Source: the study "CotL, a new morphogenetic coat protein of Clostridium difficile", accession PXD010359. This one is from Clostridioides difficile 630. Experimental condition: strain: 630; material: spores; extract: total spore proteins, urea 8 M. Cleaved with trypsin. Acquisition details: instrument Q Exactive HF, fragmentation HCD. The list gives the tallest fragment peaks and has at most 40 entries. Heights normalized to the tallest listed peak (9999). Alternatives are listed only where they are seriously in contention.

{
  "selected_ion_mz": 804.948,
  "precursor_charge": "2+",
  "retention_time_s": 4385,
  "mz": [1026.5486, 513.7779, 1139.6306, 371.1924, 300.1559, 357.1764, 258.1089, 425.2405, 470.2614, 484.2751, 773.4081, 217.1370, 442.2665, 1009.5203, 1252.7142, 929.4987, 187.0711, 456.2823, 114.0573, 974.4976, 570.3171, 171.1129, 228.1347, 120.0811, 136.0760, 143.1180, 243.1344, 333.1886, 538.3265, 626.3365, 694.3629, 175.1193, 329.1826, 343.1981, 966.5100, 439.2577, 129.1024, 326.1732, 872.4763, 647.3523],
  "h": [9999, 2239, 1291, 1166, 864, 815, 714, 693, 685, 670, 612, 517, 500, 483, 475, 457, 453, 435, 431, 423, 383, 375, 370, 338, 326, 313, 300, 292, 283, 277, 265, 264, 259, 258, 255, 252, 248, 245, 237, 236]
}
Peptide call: VAGELLPGVFH(cam)VSAR - 75%
Observed mass: 1607.881 Da
Fragment annotation:
- 120.0811: immonium F
- 143.1180: a2
- 171.1129: b2
- 175.1193: y1
- 187.0711: int GE
- 228.1347: b3
- 243.1344: int EL
- 258.1089: int AGE
- 300.1559: int GEL
- 329.1826: a4
- 333.1886: y3
- 357.1764: b4
- 371.1924: int AGEL
- 442.2665: a5
- 470.2614: b5
- 513.7779: y9(2+)
- 570.3171: y10(2+)
- 626.3365: y5
- 694.3629: int PGVFH(cam)V
- 773.4081: y6
- 872.4763: y7
- 929.4987: y8
- 1009.5203: y9-NH3
- 1026.5486: y9
- 1139.6306: y10
- 1252.7142: y11